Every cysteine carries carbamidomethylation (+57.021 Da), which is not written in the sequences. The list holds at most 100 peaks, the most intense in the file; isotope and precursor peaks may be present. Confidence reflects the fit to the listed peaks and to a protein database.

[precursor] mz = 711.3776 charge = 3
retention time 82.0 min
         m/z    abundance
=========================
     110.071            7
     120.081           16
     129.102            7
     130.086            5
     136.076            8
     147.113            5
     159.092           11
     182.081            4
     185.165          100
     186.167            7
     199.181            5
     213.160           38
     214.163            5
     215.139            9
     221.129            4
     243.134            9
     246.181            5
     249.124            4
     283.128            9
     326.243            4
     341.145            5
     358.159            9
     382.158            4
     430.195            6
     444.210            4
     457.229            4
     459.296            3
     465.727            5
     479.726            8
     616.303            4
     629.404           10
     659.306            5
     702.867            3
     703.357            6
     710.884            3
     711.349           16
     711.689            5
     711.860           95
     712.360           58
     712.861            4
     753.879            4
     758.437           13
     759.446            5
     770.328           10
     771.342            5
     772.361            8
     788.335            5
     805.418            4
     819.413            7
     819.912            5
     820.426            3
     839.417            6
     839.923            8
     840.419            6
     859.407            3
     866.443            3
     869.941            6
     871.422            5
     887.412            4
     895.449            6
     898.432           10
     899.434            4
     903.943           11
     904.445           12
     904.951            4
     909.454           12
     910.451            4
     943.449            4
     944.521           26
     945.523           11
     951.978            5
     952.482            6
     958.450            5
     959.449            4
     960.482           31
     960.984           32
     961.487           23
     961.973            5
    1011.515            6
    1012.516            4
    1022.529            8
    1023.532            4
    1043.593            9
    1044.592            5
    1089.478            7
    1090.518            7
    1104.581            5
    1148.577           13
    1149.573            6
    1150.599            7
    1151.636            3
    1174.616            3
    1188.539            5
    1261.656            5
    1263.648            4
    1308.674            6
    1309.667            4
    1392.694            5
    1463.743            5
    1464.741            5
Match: VILEDVAMLHIKPDQFTY
Certainty: very strong
Molecular formula: C99H154N22O28S
Matched intensity: 48%
Protein: Bifunctional glutamate/proline--tRNA ligase (Eprs1, Q8CGC7)
Residues: 251-268
Measured neutral mass: 2131.111 Da
Residues the ladder does not order: V1-I2, D5-V6, P13-Q15
Peak labels: 110.071 is immonium H; 120.081 is immonium F; 136.076 is immonium Y; 182.081 is y1; 185.165 is a2; 186.167 is a2 isotope; 213.160 is b2; 214.163 is b2 isotope; 215.139 is int(LE-CO); 221.129 is int(FT-CO); 243.134 is int(LE); 249.124 is int(FT); 283.128 is y2; 326.243 is b3; 341.145 is int(PDQ); 358.159 is int(LED); 430.195 is y3; 457.229 is int(LEDV); 770.328 is y6; 839.417 is y14 2+; 839.923 is y14 2+ isotope; 840.419 is y14 2+ 2nd isotope; 898.432 is y7; 899.434 is y7 isotope; 903.943 is y15 2+; 904.445 is y15 2+ isotope; 904.951 is y15 2+ 2nd isotope; 951.978 is y16-NH3 2+; 952.482 is y16-NH3 2+ isotope; 960.482 is y16 2+; 960.984 is y16 2+ isotope; 961.487 is y16 2+ 2nd isotope; 1011.515 is y8; 1012.516 is y8 isotope; 1148.577 is y9; 1149.573 is y9 isotope; 1261.656 is y10; 1392.694 is y11; 1463.743 is y12; 1464.741 is y12 isotope

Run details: The sample was obtained from Mus musculus. Nuclear/cytoplasmic protein kit extraction, sonication, acetone precipitation, trypsin digestion, DTT/IAA; nanoLC (EASY-nLC 1200, 25 cm C18, 90 min gradient) on Orbitrap Exploris 480 with FAIMS (-45/-65 V), DDA top-25 HCD. Sample conditions: material: primary myoblasts; genotype: floxed control (Tnf flox); time: 2 days differentiation; extract: cytoplasmic protein fraction. The proteins had been digested by trypsin. For these measurements the instrument was Orbitrap Exploris 480 and fragmentation was done by HCD.